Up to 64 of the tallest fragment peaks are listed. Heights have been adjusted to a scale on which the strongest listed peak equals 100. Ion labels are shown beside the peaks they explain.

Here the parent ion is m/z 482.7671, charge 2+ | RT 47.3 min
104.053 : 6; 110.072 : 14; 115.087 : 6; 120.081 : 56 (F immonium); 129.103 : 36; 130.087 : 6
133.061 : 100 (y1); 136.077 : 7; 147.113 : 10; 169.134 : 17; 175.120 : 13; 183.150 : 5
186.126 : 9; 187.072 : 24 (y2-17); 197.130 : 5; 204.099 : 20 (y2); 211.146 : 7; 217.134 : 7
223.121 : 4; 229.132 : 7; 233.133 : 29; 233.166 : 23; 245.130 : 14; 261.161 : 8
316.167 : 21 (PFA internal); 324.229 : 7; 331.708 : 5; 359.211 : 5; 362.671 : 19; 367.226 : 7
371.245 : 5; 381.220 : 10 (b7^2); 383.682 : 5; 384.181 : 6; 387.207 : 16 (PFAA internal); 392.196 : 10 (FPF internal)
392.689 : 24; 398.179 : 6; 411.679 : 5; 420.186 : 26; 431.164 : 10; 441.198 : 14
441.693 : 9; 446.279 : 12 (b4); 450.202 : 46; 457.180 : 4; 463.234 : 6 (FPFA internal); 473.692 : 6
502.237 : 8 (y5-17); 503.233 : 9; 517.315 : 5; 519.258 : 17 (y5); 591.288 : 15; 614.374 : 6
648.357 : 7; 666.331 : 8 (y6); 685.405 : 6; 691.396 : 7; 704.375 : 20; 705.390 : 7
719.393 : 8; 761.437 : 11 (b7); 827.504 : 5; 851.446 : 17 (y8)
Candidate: IGKFPFAAN [near certain, 98%]
Modifications: none
Precursor error: +1.9 ppm
Matched intensity: 39%
Backbone bonds with an ion: 5 of 8
Source protein: Dihydrolipoyl dehydrogenase, mitochondrial (LPD1, P09624)
Residues: 409-417
Organism: Saccharomyces cerevisiae
Peptide ends: one end was not made by the enzyme

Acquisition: Taxonomy: Saccharomyces cerevisiae. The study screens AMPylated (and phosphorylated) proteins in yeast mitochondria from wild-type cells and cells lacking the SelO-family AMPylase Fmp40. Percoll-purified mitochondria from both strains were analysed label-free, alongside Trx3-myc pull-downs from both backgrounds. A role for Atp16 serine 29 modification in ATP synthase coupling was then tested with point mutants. Sample details: material: mitochondria; genotype: fmp40 deletion; method: Orbitrap Exploris 480, DDA positive mode. Digestion protease: trypsin. The spectra were recorded with HCD fragmentation.